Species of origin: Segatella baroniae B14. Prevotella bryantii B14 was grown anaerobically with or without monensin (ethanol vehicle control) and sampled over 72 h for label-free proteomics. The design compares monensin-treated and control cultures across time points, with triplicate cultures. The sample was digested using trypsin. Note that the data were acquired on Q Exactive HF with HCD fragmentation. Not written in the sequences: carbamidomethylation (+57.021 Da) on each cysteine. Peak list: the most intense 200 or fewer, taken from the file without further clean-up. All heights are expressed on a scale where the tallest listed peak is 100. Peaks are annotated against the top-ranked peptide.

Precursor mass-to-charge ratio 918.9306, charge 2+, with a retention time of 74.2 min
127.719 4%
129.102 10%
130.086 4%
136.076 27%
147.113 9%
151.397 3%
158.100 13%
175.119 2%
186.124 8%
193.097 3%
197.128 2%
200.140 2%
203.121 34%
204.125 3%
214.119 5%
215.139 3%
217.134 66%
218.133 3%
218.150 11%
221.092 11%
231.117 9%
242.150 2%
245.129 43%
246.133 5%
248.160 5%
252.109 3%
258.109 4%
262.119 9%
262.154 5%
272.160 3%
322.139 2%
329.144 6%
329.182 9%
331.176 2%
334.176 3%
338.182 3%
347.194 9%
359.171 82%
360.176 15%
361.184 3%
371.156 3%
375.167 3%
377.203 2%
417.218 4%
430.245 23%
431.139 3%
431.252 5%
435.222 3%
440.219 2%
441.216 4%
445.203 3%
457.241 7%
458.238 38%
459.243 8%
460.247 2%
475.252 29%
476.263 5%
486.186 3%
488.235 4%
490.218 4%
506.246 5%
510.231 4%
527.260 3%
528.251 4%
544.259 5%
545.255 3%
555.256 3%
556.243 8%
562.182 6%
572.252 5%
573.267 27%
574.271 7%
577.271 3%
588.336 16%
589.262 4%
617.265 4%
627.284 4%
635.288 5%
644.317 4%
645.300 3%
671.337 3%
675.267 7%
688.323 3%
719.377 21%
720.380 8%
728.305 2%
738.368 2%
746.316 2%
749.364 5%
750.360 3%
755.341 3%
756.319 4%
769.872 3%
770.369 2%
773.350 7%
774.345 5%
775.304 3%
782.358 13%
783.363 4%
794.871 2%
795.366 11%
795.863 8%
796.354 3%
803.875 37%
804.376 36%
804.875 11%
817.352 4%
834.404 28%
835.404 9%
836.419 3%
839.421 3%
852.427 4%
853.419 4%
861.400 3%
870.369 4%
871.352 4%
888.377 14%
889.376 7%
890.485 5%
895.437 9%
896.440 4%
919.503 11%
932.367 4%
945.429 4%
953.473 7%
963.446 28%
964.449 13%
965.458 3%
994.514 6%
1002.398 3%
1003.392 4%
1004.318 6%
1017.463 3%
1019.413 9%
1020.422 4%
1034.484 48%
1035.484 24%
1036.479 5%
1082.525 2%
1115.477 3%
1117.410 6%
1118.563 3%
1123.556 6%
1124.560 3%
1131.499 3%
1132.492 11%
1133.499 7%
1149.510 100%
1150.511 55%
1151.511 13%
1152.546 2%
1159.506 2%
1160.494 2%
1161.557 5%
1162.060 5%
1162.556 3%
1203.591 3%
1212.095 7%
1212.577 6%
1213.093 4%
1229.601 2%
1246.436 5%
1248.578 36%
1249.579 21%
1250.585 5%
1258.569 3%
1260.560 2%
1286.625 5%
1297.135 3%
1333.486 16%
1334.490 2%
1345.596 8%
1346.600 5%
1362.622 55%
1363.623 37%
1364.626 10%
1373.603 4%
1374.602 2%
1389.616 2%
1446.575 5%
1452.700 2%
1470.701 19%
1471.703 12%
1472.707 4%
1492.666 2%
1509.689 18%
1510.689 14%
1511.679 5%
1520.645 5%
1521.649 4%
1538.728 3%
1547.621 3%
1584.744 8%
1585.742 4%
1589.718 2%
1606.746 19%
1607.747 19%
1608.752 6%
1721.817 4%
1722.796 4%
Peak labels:
147.113	y1
218.150	y2
347.194	y3
475.252	y4
588.336	y5
719.377	y6
834.404	y7
963.446	y8
1034.484	y9
1149.510	y10
1248.578	y11
1509.689	y13
1606.746	y14
803.875	y14++
231.117	b2
129.102	y1-H2O
130.086	y1-NH3
200.140	y2-H2O
329.182	y3-H2O
457.241	y4-H2O
945.429	y8-H2O
1017.463	y9-NH3
1131.499	y10-H2O
1132.492	y10-NH3
1492.666	y13-NH3
1589.718	y14-NH3
794.871	y14-H2O++
795.366	y14-NH3++
572.252	b5-NH3
203.121	a2
186.124	internal-NV-CO
197.128	internal-VP
214.119	internal-NV
217.134	internal-PF-CO
242.150	internal-IQ
245.129	internal-PF
258.109	internal-QE
262.119	internal-FN
329.144	internal-NVD
359.171	internal-PFN
431.139	internal-DAED
458.238	internal-VPFN
573.267	internal-PFNVD
204.125	a2 13C
246.133	internal-PF 13C
360.176	internal-PFN 13C
459.243	internal-VPFN 13C
460.247	internal-VPFN 13C2
574.271	internal-PFNVD 13C
720.380	y6 13C
795.863	y14-NH3++ 13C
804.376	y14++ 13C
804.875	y14++ 13C2
835.404	y7 13C
964.449	y8 13C
965.458	y8 13C2
1035.484	y9 13C
1036.479	y9 13C2
1133.499	y10-NH3 13C
1150.511	y10 13C
1151.511	y10 13C2
1249.579	y11 13C
1250.585	y11 13C2
1510.689	y13 13C
1607.747	y14 13C
1608.752	y14 13C2
Candidates:
1) MVPFNVDAEDMIQEAK, 99%
Molecular formula: C79H125N19O27S2; Precursor error: +1.8 ppm; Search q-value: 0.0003; Protein's organism: Segatella baroniae; Precursor neutral mass: 1835.847 Da
Probably co-isolated: YGITGTTEVLHNPSYEVLFEEETK/3 at m/z 919.44, with b2 221.092, y2 248.160, b3 334.176, y3 377.203, b4 435.222, y4 506.246, y5 635.288, y6 782.358, y7 895.437, y8 994.514, y9 1123.556, y10 1286.625, y12 1470.701, y13 1584.744